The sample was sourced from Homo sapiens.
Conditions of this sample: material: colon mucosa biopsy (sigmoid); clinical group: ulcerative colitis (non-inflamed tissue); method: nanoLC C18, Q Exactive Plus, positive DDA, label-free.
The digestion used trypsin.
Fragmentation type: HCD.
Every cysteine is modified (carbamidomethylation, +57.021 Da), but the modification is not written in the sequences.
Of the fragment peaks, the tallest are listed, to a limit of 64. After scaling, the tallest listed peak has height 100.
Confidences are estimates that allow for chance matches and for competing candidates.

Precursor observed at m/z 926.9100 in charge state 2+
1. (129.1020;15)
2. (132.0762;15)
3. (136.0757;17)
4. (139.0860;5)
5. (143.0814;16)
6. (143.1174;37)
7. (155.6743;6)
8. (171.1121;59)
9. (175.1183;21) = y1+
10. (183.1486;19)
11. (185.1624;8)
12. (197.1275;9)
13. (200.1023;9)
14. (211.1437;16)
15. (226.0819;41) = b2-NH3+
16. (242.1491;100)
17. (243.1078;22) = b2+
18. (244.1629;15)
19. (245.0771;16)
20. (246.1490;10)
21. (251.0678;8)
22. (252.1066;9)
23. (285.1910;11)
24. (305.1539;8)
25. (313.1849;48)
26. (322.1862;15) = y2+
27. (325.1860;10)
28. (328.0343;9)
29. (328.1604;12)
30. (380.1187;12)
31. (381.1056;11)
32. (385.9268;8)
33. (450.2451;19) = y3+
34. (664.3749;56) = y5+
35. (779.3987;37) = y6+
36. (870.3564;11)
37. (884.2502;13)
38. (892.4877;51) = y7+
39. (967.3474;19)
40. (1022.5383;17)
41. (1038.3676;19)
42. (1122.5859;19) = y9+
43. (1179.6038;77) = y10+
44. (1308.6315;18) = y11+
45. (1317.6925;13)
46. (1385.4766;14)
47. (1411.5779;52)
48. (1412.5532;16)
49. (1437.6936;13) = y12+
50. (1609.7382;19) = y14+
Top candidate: NQGDEEGTEIDTLQFR via the M+1 peak (leaning) or N[Deamidated]QGDEEGTEIDTLQFR (doubtful) or NQ[Deamidated]GDEEGTEIDTLQFR (doubtful)
Organism: Homo sapiens